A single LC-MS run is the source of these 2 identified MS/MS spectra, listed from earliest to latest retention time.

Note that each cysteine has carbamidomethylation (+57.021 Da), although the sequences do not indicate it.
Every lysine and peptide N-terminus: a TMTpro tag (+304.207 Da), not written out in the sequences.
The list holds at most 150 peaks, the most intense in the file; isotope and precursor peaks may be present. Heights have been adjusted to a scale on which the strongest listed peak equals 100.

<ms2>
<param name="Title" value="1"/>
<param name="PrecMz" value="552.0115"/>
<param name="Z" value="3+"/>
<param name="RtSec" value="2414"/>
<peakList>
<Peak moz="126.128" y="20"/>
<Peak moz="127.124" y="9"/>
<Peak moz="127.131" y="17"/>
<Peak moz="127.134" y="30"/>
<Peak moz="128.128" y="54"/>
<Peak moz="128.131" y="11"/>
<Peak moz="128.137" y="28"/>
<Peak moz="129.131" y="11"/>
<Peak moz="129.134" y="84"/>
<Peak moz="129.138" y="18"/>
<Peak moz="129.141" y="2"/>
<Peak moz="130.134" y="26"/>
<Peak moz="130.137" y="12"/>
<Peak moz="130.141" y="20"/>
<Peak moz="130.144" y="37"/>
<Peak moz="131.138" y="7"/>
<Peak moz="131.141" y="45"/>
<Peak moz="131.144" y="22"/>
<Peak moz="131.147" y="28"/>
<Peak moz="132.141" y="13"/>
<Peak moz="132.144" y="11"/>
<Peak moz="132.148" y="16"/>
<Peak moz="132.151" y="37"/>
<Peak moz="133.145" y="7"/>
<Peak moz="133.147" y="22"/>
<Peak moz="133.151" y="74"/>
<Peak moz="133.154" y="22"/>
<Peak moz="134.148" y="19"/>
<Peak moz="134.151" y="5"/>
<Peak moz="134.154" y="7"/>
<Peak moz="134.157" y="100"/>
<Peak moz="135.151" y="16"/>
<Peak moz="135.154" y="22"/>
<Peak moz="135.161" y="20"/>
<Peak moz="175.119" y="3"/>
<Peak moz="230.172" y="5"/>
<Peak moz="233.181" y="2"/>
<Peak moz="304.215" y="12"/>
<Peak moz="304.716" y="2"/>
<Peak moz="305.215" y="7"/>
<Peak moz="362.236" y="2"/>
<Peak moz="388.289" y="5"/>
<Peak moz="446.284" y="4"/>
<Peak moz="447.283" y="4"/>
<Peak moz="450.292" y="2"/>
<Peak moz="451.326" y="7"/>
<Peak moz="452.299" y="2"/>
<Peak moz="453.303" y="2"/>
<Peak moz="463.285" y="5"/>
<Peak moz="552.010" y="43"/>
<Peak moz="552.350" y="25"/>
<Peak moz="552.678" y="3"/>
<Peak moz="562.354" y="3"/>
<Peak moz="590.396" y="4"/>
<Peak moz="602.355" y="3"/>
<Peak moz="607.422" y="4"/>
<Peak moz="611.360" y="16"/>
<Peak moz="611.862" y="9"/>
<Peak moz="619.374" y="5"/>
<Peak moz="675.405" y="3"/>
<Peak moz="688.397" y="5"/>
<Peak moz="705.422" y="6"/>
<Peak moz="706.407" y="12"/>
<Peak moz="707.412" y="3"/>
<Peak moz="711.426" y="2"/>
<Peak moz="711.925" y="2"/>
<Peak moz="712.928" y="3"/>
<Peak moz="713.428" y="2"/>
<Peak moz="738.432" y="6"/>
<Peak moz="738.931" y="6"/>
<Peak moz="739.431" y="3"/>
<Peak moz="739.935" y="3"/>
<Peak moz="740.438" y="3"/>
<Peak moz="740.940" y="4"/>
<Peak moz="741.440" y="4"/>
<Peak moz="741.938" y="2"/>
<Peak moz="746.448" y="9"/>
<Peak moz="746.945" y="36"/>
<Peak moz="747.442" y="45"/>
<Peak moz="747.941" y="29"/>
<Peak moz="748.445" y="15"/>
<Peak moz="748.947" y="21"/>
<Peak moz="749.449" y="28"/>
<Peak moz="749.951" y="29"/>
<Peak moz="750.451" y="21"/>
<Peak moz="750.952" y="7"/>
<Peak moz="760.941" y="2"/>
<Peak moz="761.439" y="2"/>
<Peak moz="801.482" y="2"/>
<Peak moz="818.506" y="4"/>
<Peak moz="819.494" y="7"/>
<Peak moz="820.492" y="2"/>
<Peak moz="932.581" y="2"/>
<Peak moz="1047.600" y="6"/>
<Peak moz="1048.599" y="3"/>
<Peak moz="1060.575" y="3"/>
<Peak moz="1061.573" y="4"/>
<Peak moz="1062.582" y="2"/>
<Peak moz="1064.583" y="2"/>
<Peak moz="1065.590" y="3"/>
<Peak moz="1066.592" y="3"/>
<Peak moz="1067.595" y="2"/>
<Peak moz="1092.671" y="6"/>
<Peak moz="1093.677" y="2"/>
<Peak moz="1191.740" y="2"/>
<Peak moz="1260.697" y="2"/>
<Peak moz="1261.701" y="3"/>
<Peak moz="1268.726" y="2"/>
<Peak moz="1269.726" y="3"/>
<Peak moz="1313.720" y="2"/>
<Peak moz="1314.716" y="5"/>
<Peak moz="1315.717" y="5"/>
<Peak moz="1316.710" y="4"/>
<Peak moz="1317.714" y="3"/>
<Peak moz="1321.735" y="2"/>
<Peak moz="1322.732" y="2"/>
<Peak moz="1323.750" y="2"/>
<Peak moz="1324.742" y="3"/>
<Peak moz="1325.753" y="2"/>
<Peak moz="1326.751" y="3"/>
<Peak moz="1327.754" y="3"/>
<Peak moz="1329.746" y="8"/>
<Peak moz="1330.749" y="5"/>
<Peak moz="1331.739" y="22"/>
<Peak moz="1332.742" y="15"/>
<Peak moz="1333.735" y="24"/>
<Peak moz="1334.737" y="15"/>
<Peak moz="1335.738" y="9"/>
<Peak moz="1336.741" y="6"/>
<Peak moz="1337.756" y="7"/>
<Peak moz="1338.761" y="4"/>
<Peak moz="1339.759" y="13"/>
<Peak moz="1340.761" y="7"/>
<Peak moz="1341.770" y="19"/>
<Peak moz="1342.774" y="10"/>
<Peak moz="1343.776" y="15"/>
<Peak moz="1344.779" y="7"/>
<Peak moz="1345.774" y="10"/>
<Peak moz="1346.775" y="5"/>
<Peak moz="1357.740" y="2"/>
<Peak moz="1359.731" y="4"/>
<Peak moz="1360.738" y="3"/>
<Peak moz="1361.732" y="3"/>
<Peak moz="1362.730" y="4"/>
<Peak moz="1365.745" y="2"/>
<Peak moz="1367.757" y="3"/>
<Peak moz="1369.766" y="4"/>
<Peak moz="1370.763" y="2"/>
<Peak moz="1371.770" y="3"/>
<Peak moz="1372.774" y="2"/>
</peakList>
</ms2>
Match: GTVGSILDRK
Confidence: 99%
Interpreted peaks:
- 126.128: reporter ion
- 127.124: reporter ion
- 127.131: reporter ion
- 127.134: reporter ion
- 128.128: reporter ion
- 128.131: reporter ion
- 128.137: reporter ion
- 129.131: reporter ion
- 129.134: reporter ion
- 129.138: reporter ion
- 129.141: reporter ion
- 130.134: reporter ion
- 130.137: reporter ion
- 130.141: reporter ion
- 130.144: reporter ion
- 131.138: reporter ion
- 131.141: reporter ion
- 131.144: reporter ion
- 131.147: reporter ion
- 132.141: reporter ion
- 132.144: reporter ion
- 132.148: reporter ion
- 132.151: reporter ion
- 133.145: reporter ion
- 133.147: reporter ion
- 133.151: reporter ion
- 133.154: reporter ion
- 134.148: reporter ion
- 134.151: reporter ion
- 134.154: reporter ion
- 134.157: reporter ion
- 135.151: reporter ion
- 135.154: reporter ion
- 135.161: reporter ion
- 304.215: y2^2+
- 304.716: y2^2+ isotope
- 305.215: tag ion
- 362.236: b1
- 451.326: y1
- 463.285: b2
- 552.010: precursor^3+
- 552.350: precursor^3+ isotope
- 562.354: b3
- 590.396: y2-17
- 602.355: b9^2+
- 607.422: y2
- 619.374: b4
- 688.397: b5-18
- 705.422: y3-17
- 706.407: b5
- 707.412: b5 isotope
- 801.482: b6-18
- 818.506: y4-17
- 819.494: b6
- 820.492: b6 isotope
- 932.581: b7
- 1047.600: b8
- 1048.599: b8 isotope
- 1092.671: y7
- 1093.677: y7 isotope
- 1191.740: y8

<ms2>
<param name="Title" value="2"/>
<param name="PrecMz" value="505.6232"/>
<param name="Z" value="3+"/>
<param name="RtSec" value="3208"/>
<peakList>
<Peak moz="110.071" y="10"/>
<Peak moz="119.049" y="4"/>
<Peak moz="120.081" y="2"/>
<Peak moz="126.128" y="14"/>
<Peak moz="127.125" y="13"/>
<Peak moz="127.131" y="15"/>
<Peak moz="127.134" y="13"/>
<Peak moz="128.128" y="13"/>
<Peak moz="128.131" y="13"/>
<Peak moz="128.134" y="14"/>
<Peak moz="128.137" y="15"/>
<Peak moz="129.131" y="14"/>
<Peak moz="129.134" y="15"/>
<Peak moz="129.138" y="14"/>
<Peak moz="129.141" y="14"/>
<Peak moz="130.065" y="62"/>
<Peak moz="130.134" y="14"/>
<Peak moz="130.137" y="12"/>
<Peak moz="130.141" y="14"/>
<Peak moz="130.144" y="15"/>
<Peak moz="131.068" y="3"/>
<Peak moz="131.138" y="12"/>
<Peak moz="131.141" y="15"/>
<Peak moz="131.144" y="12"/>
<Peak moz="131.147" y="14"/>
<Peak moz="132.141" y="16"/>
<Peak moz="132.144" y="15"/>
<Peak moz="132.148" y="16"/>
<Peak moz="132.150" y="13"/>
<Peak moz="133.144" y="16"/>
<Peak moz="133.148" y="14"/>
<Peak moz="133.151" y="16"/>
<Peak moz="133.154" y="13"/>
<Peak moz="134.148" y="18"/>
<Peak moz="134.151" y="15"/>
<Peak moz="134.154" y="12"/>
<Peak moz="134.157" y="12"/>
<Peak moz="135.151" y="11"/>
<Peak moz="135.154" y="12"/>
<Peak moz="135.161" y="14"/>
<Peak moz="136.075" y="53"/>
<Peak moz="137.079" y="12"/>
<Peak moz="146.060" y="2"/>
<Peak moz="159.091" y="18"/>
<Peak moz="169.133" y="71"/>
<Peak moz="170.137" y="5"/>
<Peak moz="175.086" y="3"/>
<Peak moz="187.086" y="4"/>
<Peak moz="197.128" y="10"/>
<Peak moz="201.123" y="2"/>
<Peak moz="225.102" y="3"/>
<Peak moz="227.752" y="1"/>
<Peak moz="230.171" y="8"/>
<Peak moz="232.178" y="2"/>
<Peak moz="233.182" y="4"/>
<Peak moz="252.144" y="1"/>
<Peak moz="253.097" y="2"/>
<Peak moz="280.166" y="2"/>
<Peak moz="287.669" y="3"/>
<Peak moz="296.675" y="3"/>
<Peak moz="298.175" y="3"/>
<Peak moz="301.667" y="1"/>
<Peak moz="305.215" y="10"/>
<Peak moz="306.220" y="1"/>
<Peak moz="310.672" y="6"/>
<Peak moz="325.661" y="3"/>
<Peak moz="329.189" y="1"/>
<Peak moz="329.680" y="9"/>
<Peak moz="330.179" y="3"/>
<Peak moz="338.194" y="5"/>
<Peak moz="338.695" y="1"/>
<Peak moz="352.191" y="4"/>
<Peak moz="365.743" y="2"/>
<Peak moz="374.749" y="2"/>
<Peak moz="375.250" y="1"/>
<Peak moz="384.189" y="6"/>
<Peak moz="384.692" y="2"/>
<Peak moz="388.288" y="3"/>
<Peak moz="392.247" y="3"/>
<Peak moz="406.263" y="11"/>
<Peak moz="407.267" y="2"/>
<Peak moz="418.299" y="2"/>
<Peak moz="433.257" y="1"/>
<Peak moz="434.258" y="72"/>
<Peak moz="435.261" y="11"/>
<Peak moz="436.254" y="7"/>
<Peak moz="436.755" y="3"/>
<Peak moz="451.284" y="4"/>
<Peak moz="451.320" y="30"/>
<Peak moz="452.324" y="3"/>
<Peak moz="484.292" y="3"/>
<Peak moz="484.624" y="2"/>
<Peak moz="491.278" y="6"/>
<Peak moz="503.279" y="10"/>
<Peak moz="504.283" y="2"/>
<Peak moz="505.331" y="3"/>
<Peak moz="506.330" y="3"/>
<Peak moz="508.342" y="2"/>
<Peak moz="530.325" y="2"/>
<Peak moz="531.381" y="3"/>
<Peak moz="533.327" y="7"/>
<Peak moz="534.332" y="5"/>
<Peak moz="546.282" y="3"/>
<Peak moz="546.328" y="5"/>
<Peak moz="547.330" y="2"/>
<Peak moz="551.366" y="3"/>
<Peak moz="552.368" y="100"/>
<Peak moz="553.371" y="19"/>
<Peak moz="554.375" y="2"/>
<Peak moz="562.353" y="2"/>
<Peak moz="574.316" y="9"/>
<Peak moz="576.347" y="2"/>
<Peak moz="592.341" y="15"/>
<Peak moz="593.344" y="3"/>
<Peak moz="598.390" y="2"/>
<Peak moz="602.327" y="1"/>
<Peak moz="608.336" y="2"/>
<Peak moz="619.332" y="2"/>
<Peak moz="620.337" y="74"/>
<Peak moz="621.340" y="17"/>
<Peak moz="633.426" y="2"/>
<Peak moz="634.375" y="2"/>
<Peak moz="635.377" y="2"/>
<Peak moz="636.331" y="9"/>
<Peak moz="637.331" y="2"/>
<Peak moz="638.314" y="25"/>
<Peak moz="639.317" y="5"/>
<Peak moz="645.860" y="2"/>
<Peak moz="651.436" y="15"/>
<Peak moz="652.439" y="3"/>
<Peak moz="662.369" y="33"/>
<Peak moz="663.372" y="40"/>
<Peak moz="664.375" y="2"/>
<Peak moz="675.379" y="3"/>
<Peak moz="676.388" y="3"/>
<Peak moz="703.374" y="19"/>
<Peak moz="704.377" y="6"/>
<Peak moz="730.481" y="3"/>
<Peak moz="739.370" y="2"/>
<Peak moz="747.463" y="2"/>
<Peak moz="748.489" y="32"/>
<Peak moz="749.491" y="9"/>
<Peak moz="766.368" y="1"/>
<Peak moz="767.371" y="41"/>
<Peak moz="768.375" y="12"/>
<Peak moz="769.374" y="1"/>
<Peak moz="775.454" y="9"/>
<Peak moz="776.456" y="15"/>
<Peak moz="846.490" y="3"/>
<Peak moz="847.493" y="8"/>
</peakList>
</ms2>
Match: EWM[Oxidation]PVTK
Confidence: 99%
Interpreted peaks:
- 126.128: reporter ion
- 127.125: reporter ion
- 127.131: reporter ion
- 127.134: reporter ion
- 128.128: reporter ion
- 128.131: reporter ion
- 128.134: reporter ion
- 128.137: reporter ion
- 129.131: reporter ion
- 129.134: reporter ion
- 129.138: reporter ion
- 129.141: reporter ion
- 130.134: reporter ion
- 130.137: reporter ion
- 130.141: reporter ion
- 130.144: reporter ion
- 131.138: reporter ion
- 131.141: reporter ion
- 131.144: reporter ion
- 131.147: reporter ion
- 132.141: reporter ion
- 132.144: reporter ion
- 132.148: reporter ion
- 132.150: reporter ion
- 133.144: reporter ion
- 133.148: reporter ion
- 133.151: reporter ion
- 133.154: reporter ion
- 134.148: reporter ion
- 134.151: reporter ion
- 134.154: reporter ion
- 134.157: reporter ion
- 135.151: reporter ion
- 135.154: reporter ion
- 135.161: reporter ion
- 159.091: imm W
- 169.133: int. PV-28
- 170.137: int. PV-28 isotope
- 197.128: int. PV
- 201.123: int. VT
- 280.166: int. PVT-18
- 298.175: int. PVT
- 305.215: tag ion
- 306.220: tag ion isotope
- 365.743: y4-18^2+
- 374.749: y4^2+
- 375.250: y4^2+ isotope
- 406.263: a1
- 407.267: a1 isotope
- 434.258: b1
- 435.261: b1 isotope
- 451.320: y1
- 452.324: y1 isotope
- 484.292: precursor-64^3+
- 484.624: precursor-64^3+ isotope
- 552.368: y2
- 553.371: y2 isotope
- 554.375: y2 2nd isotope
- 592.341: a2
- 593.344: a2 isotope
- 602.327: b2-18
- 620.337: b2
- 621.340: b2 isotope
- 633.426: y3-18
- 651.436: y3
- 652.439: y3 isotope
- 703.374: b3-64
- 704.377: b3-64 isotope
- 730.481: y4-18
- 739.370: a3
- 748.489: y4
- 749.491: y4 isotope
- 767.371: b3
- 768.375: b3 isotope
- 769.374: b3 2nd isotope

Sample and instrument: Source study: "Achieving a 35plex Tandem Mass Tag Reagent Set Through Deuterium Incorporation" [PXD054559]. In terms of species, the sample is from Homo sapiens. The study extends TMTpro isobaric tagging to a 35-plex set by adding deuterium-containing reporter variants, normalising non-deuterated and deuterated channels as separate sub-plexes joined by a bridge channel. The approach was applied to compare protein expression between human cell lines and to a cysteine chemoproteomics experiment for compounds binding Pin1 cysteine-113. Conditions of this sample: material: cells. Proteins were subjected to digestion with trypsin. MS/MS fragmentation: HCD.